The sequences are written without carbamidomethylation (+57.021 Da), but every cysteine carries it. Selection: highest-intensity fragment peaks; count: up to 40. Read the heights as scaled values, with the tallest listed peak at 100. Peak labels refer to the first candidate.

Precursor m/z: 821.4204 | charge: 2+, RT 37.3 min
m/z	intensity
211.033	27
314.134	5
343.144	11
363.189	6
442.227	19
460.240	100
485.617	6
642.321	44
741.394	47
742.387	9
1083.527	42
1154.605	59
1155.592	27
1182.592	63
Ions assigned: y3 = 363.19; y4 = 460.24; b6 = 642.32; b7 = 741.39; b10 = 1083.53; b11 = 1182.59; y4-H2O = 442.23; a11 = 1154.61; PSE internal = 314.13; PMN internal = 343.14
Candidate sequences:
- RLAGEDVPMNVPSEK (0.90)
Modifications: none; Formula: C69H116N20O24S; Calculated mass: 1640.8192 Da; Mass error: +4.3 ppm; Backbone bonds with an ion: 5 of 14; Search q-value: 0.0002; Protein: Septum site-determining protein MinD (minD, Q577D4); Protein's organism: Brucella abortus; Neutral mass: 1640.826 Da; Stretches of unproven order: R1-D6, P8-N10, S13-K15

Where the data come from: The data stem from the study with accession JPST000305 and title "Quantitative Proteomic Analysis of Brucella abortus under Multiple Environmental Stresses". Source species: Brucella abortus. The sample: strain: 104-M; material: cells. Digestion of the proteins employed trypsin. Recorded on Q Exactive.